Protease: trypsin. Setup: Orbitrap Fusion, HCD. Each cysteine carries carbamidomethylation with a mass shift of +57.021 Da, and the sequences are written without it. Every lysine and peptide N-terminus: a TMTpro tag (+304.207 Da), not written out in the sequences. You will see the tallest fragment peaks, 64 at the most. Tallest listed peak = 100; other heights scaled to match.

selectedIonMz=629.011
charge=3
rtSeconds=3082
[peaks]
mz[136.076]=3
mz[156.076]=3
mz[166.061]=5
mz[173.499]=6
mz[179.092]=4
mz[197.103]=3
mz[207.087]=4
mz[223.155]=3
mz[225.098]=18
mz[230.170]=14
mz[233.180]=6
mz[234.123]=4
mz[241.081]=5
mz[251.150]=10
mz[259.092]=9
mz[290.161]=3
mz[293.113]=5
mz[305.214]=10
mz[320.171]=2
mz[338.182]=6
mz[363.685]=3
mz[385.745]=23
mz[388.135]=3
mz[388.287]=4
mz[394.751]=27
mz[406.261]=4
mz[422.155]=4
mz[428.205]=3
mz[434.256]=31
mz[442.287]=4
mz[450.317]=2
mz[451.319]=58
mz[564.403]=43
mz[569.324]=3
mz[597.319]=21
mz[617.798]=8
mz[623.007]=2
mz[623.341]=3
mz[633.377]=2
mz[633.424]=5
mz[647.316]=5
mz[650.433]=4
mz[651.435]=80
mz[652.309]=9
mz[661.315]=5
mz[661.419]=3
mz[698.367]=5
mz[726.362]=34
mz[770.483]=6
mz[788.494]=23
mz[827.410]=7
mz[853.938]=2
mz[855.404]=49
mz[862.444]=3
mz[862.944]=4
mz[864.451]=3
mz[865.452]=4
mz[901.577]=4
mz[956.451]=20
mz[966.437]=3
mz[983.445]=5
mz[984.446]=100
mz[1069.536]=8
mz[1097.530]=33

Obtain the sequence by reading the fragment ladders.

Converting the precursor at m/z 629.011 (3+) to neutral mass gives 1884.011 Da.

y series, C-terminal end first, starting from the mass of water plus a proton (19.018):
y1 451.319: +432.301 = K(+304.21)
y2 564.403: +113.084 = L/I
y3 651.435: +87.032 = S
y4 788.494: +137.059 = H
y5 901.577: +113.083 = L/I
Delta mass, final y ion to intact peptide (MH+): 983.44 = residues not identified by this step

b fragments, read from the N-terminus, starting with one proton (1.007):
b1 434.256: +433.249 = E with the terminal +304.21
b2 597.319: +163.063 = Y
b3 726.362: +129.043 = E
b4 855.404: +129.042 = E
b5 984.446: +129.042 = E
b6 1097.530: +113.084 = L/I

EYEEEIHSLK is the matched peptide, and its calculated mass is 1884.013 Da. The steps do not tell L from I, so the letters chosen there are not shown by the ladders.

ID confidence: firm
Explained peaks:
984.446 → b5
651.435 → y3
451.319 → y1
855.404 → b4
564.403 → y2
726.362 → b3
1097.530 → b6
434.256 → b1
394.751 → y4^2
385.745 → y4-H2O^2
788.494 → y4
597.319 → b2
956.451 → a5
225.098 → int. HS
305.214 → intact tag
251.150 → int. IH
259.092 → int. EE
652.309 → b8-H2O^2
617.798 → b7^2
1069.536 → a6
827.410 → a4
338.182 → int. IHS
770.483 → y4-H2O
633.424 → y3-H2O
241.081 → int. EE-H2O
661.315 → b8^2
293.113 → int. YE
698.367 → a3
207.087 → int. HS-H2O
442.287 → y5-H2O^2
406.261 → a1
422.155 → int. YEE
901.577 → y5
623.341 → parent-NH3^3
569.324 → a2
136.076 → imm. Y
966.437 → b5-H2O
223.155 → int. IH-CO
197.103 → int. HS-CO
388.135 → int. EEE
320.171 → int. IHS-H2O
623.007 → parent-H2O^3